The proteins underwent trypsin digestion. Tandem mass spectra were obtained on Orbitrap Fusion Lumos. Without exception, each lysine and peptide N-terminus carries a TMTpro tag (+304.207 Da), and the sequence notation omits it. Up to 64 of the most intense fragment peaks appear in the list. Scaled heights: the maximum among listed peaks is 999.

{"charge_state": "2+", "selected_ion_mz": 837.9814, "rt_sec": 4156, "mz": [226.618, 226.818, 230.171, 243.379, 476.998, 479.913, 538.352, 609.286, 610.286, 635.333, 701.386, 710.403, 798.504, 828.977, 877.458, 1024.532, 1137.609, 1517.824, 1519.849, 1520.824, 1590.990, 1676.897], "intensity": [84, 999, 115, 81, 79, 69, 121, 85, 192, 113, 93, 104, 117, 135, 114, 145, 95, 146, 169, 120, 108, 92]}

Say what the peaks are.
ion	m/z
y2	538.352
b3	635.333
y4	798.504
precursor-H2O++	828.977
b5	877.458
b6	1024.532
b7	1137.609

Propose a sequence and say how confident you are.
QSDELFLSK 0.98

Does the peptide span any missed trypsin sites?
It has none.